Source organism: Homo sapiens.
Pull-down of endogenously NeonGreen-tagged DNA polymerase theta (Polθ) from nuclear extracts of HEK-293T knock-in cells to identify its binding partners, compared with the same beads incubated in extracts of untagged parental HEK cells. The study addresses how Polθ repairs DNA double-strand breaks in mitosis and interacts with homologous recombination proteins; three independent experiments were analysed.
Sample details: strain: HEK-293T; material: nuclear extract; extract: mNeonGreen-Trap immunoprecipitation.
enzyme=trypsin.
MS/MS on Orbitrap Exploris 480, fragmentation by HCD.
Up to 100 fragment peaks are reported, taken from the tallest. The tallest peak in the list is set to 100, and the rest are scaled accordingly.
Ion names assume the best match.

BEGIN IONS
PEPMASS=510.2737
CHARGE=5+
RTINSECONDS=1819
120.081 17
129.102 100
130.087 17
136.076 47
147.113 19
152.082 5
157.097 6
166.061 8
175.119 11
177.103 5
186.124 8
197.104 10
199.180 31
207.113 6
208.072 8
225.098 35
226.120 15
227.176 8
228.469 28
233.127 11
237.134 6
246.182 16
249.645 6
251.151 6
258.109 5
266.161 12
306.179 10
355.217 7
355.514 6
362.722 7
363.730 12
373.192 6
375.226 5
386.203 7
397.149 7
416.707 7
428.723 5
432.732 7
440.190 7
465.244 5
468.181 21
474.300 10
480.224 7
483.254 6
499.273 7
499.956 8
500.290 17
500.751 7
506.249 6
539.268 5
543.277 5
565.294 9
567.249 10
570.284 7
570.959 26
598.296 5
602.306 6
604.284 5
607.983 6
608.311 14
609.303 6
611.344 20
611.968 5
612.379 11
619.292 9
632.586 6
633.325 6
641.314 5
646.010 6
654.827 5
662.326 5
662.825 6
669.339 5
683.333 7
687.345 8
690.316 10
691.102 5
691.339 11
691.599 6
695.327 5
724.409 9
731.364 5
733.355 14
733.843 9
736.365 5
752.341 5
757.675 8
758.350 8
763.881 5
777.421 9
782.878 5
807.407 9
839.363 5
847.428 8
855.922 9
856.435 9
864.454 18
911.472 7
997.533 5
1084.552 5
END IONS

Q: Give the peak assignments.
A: 147.113 (y1 +K); 246.182 (y2 +V); 375.226 (y3 +E); 474.300 (y4 +V); 611.344 (y5 +H); 306.179 (y5 2+); 362.722 (y6 2+ +I); 997.533 (y9 +GSE); 499.273 (y9 2+); 1084.552 (y10 +S); 763.881 (y14 2+); 807.407 (y15 2+ +S); 855.922 (y16 2+ +P); 570.959 (y16 3+); 646.010 (y18 3+ +PQ); 227.176 (b2 +II); 612.379 (b5 +KEQ); 355.217 (b6 2+ +P); 129.102 (y1-H2O); 130.087 (y1-NH3); 598.296 (y11-H2O 2+); 662.326 (y12-H2O 2+); 662.825 (y12-NH3 2+); 847.428 (y16-NH3 2+); 199.180 (a2); 386.203 (int(KEQ)); 465.244 (int(HVEV)); 483.254 (int(KEQP))

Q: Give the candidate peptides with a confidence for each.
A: IIKEQPQPSGKQESGSEIHVEVK
Assignment confidence: 99%

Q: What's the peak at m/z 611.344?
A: Identity of m/z 611.344: y5 - the last 5 residues (HVEVK), charge 1+.

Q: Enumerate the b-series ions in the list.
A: b2, b5 and b6.

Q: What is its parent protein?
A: Proliferation marker protein Ki-67 (MKI67, P46013), residues 550 to 572.

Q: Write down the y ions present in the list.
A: y1, y2, y3, y4, y5, y6, y9, y10, y14, y15, y16 and y18.